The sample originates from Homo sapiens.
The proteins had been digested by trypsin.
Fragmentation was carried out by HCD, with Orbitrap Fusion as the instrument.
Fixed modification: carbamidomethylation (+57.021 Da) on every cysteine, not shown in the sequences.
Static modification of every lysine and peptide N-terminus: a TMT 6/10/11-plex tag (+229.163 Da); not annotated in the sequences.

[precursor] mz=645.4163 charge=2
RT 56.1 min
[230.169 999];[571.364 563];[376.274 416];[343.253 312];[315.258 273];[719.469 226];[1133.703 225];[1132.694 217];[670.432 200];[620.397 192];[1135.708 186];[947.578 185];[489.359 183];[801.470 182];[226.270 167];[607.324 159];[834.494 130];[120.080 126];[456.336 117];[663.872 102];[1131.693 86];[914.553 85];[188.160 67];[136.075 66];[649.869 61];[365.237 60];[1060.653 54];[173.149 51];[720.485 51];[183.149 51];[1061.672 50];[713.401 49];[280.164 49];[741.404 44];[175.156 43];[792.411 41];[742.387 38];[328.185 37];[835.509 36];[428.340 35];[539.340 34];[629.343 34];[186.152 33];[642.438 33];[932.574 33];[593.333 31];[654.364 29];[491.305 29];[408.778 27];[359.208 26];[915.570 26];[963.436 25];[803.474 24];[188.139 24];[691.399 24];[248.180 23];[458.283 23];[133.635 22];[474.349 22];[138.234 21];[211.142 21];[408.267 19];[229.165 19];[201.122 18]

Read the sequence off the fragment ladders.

Precursor m/z 645.4163, charge 2+, neutral mass 1288.818 Da.

Stepping through the y ions from the C-terminus, beginning from water plus a proton (19.018):
y1 376.274: +357.256 = K(+229.16)
y2 489.359: +113.085 = L/I
y3 620.397: +131.038 = M
y4 719.469: +99.072 = V
y5 834.494: +115.025 = D
y6 947.578: +113.084 = L/I
End of the y ladder to MH+: 342.25 = L/I with the terminal +229.16

Here is the b series, read from the N-terminus and starting from a proton (1.007):
b1 343.253: +342.246 = L/I with the terminal +229.16
b2 456.336: +113.083 = L/I
b3 571.364: +115.028 = D
b4 670.432: +99.068 = V
b5 801.470: +131.038 = M
b6 914.553: +113.083 = L/I
What remains between the final b ion and the whole peptide (MH+, less water)? 357.26 = K(+229.16)

So the match is ILDVMLK, and its mass works out to 1288.819 Da. The steps do not tell L from I, so the letters chosen there are not shown by the ladders.

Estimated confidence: 99%
Annotation:
230.17	intact tag
315.26	a1
328.19	int LDV
343.25	b1
376.27	y1
428.34	a2
456.34	b2
489.36	y2
571.36	b3
620.40	y3
642.44	a4
670.43	b4
719.47	y4
801.47	b5
834.49	y5
914.55	b6
947.58	y6